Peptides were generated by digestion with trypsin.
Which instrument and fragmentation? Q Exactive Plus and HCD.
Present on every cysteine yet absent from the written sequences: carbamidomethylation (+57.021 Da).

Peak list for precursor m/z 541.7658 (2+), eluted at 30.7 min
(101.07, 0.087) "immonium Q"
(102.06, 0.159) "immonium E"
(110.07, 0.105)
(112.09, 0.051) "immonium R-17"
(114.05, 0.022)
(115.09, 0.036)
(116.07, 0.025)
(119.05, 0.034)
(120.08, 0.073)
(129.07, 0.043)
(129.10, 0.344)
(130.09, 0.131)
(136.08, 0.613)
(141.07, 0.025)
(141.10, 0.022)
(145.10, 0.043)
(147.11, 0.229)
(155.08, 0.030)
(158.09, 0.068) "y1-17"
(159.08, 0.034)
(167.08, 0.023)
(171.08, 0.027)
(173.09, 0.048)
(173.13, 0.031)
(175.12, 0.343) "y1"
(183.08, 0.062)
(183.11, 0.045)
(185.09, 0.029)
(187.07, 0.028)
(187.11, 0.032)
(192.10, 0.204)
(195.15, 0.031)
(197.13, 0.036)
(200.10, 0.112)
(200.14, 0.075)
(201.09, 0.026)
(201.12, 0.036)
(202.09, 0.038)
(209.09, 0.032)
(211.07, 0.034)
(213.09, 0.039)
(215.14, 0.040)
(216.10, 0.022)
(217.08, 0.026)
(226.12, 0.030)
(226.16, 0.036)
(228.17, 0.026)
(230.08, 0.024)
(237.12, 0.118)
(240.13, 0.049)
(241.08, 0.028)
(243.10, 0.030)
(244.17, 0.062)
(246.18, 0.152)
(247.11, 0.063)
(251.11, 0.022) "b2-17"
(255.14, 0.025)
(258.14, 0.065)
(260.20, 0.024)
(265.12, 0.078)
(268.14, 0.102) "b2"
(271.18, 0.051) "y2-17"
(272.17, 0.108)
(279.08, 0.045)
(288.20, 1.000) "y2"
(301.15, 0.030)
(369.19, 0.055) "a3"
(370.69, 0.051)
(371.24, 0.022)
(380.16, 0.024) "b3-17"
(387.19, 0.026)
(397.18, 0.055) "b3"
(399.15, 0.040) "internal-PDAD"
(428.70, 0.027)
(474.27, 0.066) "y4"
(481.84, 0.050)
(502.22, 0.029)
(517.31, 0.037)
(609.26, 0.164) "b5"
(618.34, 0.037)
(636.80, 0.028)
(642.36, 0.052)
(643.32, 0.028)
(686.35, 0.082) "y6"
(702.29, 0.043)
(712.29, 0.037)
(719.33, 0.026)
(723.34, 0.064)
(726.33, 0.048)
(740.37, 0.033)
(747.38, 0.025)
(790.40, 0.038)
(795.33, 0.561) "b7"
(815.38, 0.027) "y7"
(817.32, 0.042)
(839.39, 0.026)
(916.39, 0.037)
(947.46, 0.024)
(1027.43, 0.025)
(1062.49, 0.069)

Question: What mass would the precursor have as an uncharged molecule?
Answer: M = (m/z − 1.00728) × 2 = 1081.517 Da.

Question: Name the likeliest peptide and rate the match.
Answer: [-17.0265]-QREPDADIR
Estimated confidence: 99%
Next best: n/a

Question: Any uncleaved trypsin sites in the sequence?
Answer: 1, located after R2.

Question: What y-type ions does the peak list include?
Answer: y1, y2, y4, y6 and y7.